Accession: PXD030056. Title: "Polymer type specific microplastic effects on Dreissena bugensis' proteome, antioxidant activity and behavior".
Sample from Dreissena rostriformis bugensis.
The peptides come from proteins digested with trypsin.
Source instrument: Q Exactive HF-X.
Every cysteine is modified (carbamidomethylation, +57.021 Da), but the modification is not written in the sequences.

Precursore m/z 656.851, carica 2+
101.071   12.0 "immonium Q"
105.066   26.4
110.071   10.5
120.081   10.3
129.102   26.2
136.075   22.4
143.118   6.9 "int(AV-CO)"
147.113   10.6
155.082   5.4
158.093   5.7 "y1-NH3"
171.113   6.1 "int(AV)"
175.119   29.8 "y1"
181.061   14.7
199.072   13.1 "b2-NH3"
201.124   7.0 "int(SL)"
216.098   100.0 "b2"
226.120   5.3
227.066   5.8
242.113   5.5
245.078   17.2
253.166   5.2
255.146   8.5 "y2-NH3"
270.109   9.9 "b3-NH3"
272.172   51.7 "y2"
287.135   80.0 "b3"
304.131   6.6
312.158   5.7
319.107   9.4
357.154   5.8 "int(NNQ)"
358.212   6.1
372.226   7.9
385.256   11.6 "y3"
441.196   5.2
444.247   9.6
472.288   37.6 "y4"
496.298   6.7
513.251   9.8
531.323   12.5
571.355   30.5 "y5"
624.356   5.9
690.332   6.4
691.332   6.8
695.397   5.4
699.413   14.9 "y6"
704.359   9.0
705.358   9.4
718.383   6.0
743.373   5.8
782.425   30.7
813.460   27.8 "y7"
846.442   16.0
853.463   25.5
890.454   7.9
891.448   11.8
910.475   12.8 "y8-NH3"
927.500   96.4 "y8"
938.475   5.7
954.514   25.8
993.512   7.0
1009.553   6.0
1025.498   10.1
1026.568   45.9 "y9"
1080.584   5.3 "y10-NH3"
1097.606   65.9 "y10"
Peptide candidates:
* SQAVNNQVSLPR (confidence 99%)
Calculated mass: 1311.6895 Da | Matched intensity: 61% | Measured neutral mass: 1311.687 Da | Order taken from the database: S1-Q2